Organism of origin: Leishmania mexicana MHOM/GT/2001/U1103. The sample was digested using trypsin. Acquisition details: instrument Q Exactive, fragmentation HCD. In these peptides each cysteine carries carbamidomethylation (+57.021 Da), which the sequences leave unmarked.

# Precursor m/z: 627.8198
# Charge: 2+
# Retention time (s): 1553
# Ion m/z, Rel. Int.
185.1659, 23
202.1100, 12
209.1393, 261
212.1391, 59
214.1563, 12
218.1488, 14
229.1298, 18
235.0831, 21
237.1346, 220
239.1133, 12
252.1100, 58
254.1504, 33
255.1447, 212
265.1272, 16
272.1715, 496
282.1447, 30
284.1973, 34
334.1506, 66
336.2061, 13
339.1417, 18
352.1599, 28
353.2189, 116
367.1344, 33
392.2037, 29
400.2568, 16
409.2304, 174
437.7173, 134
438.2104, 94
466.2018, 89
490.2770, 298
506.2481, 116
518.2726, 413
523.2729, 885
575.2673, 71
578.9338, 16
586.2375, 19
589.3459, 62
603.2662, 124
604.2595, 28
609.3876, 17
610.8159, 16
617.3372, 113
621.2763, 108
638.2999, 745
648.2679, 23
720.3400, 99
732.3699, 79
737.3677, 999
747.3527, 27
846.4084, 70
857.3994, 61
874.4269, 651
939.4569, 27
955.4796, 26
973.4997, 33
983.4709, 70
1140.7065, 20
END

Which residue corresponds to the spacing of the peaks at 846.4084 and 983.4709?
Subtraction gives 137.0625, which matches the residue mass of histidine (H) (137.0589).

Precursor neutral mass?
Using (m/z − 1.00728) × 2, the mass is 1253.625 Da.

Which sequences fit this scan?
(-17.03)-QGLVHVDNHPR (confidence 99%)

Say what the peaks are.
y6 737.3677
y4 523.2729
y5 638.2999
y7 874.4269
y2 272.1715
b5 518.2726
a5 490.2770
internal VH-CO 209.1393
internal VH 237.1346
y2-NH3 255.1447
y3 409.2304
y7 2+ 437.7173
y4-NH3 506.2481
b6 617.3372
y5-NH3 621.2763
y6-NH3 720.3400
internal HVDN 466.2018
b7 732.3699
b9 983.4709
b8 846.4084
a6 589.3459
y7-NH3 857.3994
internal NH 252.1100
y8 973.4997
internal DNH 367.1344
a3 254.1504
b3 282.1447
y3-NH3 392.2037
internal HVD 352.1599
y8-H2O 955.4796

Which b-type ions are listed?
b3, b5, b6, b7, b8 and b9.

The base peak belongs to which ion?
m/z: 737.3677 | Ion: y6 | Description: the last 6 residues (VDNHPR), charge 1+